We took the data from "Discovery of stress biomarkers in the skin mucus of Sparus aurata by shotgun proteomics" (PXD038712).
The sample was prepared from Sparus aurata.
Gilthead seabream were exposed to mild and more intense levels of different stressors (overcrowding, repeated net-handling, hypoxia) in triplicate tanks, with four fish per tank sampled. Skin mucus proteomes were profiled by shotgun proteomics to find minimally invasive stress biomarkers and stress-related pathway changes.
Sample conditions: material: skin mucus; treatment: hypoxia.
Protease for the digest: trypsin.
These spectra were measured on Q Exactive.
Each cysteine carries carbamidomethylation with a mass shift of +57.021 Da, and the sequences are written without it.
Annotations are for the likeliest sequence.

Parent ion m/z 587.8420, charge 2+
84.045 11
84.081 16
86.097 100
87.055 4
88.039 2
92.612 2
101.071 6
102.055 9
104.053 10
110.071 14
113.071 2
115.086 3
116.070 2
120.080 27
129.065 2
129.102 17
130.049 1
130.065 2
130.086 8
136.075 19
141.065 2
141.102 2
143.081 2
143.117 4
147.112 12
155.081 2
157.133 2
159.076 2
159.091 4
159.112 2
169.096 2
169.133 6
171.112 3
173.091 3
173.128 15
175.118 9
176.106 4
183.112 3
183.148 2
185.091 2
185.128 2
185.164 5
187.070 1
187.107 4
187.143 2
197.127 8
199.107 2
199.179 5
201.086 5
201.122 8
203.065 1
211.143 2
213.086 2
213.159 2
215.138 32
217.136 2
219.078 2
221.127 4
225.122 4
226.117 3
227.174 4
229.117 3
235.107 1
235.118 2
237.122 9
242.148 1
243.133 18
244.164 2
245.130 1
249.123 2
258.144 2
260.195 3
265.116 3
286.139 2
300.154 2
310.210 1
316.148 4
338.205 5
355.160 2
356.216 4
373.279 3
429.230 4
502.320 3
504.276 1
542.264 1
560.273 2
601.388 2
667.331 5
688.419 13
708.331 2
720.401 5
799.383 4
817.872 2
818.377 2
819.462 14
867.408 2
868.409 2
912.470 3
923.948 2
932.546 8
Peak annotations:
ion	m/z
E-H2O immonium	84.045
K-NH3 immonium	84.081
L/I immonium	86.097
a1	102.055
M immonium	104.053
y1-H2O	129.102
y1-NH3	130.086
y1	147.112
int SV-CO	159.112
int SV-H2O	169.096
int SV	187.107
int LL-CO	199.179
int VE-CO	201.122
a2	215.138
int LM-CO	217.136
int MS	219.078
b2-H2O	225.122
int LL	227.174
int VE	229.117
b2	243.133
int LM	245.130
y2	260.195
int SVE	316.148
b3-H2O	338.205
b3	356.216
y3	373.279
int SVEL	429.230
y4	502.320
y5	601.388
y6	688.419
y7	819.462
y8	932.546
Top hit: ELLMSVELLK
Match confidence: 0.99
Alternatives: -
Modifications: none | Theoretical neutral mass: 1173.6679 Da | Share of listed intensity explained: 57% | Protein: Osteoclast-stimulating factor 1 (CD2AP, A0A671TZT2) | Location: 603-612 | Organism: Sparus aurata | Observed mass: 1173.669 Da